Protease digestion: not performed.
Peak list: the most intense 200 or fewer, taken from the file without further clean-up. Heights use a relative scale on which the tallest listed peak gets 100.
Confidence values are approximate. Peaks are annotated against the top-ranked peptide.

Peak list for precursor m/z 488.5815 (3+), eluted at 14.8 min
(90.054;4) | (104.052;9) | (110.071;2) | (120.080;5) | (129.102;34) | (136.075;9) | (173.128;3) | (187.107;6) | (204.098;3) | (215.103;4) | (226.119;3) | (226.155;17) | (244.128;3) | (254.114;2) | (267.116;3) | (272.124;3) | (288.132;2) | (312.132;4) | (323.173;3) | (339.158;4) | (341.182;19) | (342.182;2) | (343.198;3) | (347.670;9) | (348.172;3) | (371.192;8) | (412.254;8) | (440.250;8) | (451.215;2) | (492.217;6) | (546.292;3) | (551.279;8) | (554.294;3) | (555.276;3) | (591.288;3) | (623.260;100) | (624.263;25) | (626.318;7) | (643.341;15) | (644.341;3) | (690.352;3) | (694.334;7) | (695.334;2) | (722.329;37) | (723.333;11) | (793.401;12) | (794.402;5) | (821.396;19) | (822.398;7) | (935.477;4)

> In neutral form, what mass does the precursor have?
1462.723 Da, calculated as (m/z − 1.00728) × 3.

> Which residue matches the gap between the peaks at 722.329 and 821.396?
A residue mass of 99.068, that of valine (V), matches the observed gap of 99.067.

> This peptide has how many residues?
Number of residues: 13.

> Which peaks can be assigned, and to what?
y1 = 90.054, y2 = 204.098, y5 = 546.292, y6 = 643.341, b3 = 451.215, b5 = 623.260, b5(2+) = 312.132, b6 = 722.329, b7 = 821.396, y6-NH3 = 626.318, a2 = 267.116, a6 = 694.334, a7 = 793.401, internal-DV-CO = 187.107, internal-DV = 215.103, internal-PK = 226.155, internal-KD = 244.128, internal-GDV = 272.124, internal-PKD = 341.182, internal-KDV = 343.198, internal-GDVV = 371.192, internal-VPKD = 440.250, internal-YRGD = 492.217, internal-PKDVN = 554.294, imm. M = 104.052, imm. Y = 136.075, internal-PKD isotope = 342.182, b5 isotope = 624.263, y6 isotope = 644.341, a6 isotope = 695.334, b6 isotope = 723.333, a7 isotope = 794.402, b7 isotope = 822.398

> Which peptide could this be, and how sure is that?
MYRGDVVPKDVNA
Confidence in the match: 99%

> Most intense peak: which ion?
Peak m/z 623.260 -> b5: the first 5 residues (MYRGD), charge 1+.